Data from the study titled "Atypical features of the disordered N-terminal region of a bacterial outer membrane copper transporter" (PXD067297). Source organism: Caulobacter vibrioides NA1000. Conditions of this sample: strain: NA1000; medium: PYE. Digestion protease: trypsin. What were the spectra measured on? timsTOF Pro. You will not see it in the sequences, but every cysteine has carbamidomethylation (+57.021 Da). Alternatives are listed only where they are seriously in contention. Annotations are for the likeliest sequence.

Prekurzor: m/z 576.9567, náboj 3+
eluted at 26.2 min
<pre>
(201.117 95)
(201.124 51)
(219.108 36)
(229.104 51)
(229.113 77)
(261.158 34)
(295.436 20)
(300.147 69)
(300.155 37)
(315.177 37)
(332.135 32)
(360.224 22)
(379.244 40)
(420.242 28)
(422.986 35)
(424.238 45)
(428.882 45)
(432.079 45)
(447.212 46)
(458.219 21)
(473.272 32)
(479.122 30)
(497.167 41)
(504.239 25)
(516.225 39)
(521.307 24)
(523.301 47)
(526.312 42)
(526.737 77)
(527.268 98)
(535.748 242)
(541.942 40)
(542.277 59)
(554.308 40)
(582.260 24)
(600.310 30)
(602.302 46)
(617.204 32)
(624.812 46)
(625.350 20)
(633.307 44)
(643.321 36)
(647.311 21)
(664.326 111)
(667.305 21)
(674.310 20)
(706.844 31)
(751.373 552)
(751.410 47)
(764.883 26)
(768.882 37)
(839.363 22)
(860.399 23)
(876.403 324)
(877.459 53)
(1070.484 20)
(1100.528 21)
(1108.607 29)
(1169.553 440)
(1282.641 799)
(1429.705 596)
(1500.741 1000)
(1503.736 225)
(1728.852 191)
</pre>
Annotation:
a2: 201.124
int FI: 261.158
b3: 300.155
y10-H2O 2+: 526.737
y5: 527.268
y10 2+: 535.748
y12-NH3 2+: 633.307
y6: 664.326
y13-NH3 2+: 706.844
y8: 876.403
y10: 1070.484
y11: 1169.553
y12: 1282.641
y13: 1429.705
y14: 1500.741
precursor: 1728.852
Candidate: DIAFIVGHPDHGASHR (prob. 99%)
Mods: none; Chemical formula: C76H113N25O22; Calculated monoisotopic mass: 1727.8492 Da; Precursor mass error: -0.5 ppm; Protein match: LacI-family transcriptional regulator (CCNA_02132, A0A0H3C9V7); Protein positions: 182-197; Stretches of unproven order: D1-I2, G7-H8, P9-D10, G12-R16